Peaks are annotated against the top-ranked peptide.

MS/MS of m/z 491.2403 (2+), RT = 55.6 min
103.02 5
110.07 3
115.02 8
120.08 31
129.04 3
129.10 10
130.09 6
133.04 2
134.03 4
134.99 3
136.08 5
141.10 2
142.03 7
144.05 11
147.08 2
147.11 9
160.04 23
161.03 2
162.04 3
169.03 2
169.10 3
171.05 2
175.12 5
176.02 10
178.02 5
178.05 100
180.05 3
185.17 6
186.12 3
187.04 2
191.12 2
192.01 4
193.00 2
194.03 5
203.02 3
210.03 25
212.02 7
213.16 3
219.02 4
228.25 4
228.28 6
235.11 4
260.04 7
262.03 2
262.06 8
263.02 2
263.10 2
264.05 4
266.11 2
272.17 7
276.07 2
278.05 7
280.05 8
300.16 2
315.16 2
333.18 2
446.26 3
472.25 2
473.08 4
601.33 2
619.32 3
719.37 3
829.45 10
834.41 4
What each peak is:
* 120.08 = immonium F
* 129.10 = y_1-H2O
* 147.11 = y_1
* 130.09 = y_1-NH3
* 834.41 = y_6
* 235.11 = a_2
* 719.37 = y_5
* 446.26 = y_3
* 333.18 = y_2
* 133.04 = immonium C(cam)
* 315.16 = y_2-H2O
* 263.10 = b_2
Possible identities: {"FDC[Carbamidomethyl]ILE[Carbamidomethyl]K": "leaning"}
Precursor neutral mass: 980.466 Da

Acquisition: In terms of species, the sample is from Temnothorax nylanderi. The proteins underwent trypsin digestion. Instrument: Q Exactive HF, HCD.